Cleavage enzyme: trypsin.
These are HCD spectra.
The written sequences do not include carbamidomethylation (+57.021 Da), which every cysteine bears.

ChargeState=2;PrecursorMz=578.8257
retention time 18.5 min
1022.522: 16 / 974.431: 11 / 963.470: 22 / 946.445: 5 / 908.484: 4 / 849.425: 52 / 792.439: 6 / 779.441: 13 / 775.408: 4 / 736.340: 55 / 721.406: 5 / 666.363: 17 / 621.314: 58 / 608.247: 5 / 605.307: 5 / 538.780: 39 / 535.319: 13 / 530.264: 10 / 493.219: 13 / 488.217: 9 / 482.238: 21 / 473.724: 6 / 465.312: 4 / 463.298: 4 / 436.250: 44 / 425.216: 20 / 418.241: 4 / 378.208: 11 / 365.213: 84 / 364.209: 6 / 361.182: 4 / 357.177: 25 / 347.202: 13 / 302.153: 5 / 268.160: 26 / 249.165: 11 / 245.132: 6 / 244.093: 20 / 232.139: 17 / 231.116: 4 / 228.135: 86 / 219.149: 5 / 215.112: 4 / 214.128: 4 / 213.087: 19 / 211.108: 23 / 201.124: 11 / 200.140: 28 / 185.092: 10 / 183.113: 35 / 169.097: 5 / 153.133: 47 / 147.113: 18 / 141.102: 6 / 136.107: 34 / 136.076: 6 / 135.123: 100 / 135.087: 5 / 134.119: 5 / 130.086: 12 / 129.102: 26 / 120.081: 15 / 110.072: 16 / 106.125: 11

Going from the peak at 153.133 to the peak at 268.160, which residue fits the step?
Observed 115.027, residue mass 115.027, matched to aspartate (D).

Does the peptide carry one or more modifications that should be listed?
Yes, namely a heavy SILAC label on K1 and a heavy SILAC label on K10.

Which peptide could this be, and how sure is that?
K[Label:13C(6)]NEIMVAPDK[Label:13C(6)] 0.99

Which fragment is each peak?
135.123 (y1-H2O), 136.107 (y1-NH3), 153.133 (y1), 232.139 (b2-NH3), 249.165 (b2), 268.160 (y2), 302.153 (MVA internal), 347.202 (y3-H2O), 357.177 (NEI internal), 361.182 (b3-NH3), 365.213 (y3), 378.208 (b3), 418.241 (y4-H2O), 436.250 (y4), 488.217 (NEIM internal), 535.319 (y5), 605.307 (b5-NH3), 666.363 (y6), 721.406 (b6), 775.408 (b7-NH3), 779.441 (y7), 792.439 (b7), 908.484 (y8), 1022.522 (y9)

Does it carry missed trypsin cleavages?
Missed cleavages: none.

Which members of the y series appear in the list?
y1, y2, y3, y4, y5, y6, y7, y8 and y9.

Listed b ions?
b2, b3, b6 and b7.

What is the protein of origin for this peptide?
Dynein light chain roadblock-type 1 (Dynlrb1, P62627), residues 75 to 84.